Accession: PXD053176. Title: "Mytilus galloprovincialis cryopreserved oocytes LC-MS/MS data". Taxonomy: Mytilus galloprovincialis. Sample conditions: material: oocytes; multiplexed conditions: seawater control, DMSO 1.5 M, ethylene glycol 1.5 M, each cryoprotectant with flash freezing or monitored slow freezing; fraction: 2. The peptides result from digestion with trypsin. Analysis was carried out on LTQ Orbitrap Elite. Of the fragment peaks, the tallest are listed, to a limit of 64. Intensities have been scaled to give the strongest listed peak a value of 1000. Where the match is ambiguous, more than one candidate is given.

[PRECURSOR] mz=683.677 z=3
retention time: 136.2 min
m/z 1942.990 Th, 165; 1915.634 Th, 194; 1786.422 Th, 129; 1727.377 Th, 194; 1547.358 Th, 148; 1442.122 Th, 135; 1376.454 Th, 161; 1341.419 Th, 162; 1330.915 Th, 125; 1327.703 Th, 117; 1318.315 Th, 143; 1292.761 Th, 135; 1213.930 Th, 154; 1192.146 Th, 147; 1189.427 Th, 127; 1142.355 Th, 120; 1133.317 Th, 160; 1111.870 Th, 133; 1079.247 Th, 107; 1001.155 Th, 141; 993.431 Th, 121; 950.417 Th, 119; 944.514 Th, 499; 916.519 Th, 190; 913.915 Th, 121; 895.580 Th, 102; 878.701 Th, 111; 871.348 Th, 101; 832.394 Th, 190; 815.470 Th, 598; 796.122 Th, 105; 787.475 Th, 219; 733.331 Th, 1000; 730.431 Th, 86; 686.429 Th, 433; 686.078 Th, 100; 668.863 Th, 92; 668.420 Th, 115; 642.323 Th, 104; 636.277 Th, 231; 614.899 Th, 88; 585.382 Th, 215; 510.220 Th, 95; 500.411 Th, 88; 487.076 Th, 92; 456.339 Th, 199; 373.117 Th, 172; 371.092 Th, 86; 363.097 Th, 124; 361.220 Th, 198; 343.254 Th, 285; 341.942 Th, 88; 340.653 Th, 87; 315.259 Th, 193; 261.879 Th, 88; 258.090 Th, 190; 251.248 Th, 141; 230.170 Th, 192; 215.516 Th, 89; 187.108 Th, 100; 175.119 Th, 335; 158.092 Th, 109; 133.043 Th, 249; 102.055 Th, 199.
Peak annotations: 175.119 -> y1 +R; 361.220 -> y3 +SV; 636.277 -> y5 +C[Carbamidomethyl]D; 733.331 -> y6 +P; 832.394 -> y7 +V; 343.254 -> b1 +[TMT6plex]-I; 456.339 -> b2 +L; 585.382 -> b3 +E; 686.429 -> b4 +T; 815.470 -> b5 +E; 944.514 -> b6 +E; 158.092 -> y1-NH3; 668.420 -> b4-H2O; 315.259 -> a1; 787.475 -> a5; 916.519 -> a6; 187.108 -> internal SV; 258.090 -> internal PC[Carbamidomethyl]; 363.097 -> internal C[Carbamidomethyl]DS; 373.117 -> internal PC[Carbamidomethyl]D; 102.055 -> imm(E); 133.043 -> imm(C(cam)); 230.170 -> cleaved tag
ID: [TMT6plex]-ILETEELC[Carbamidomethyl]VPC[Carbamidomethyl]DSVR (0.99)
PTMs: a TMT 6/10/11-plex tag on the N-terminus, carbamidomethylation on C8 and carbamidomethylation on C11; Formula: C83[13C]4H146N21[15N]O30S2; Calculated monoisotopic mass: 2048.0121 Da; Intensity explained: 55%; Backbone bonds with an ion: 11 of 14; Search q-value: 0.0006; Source protein: TNF ligand-like 2 (MGAL_10B025529, A0A0C5PT97); Neutral mass: 2048.009 Da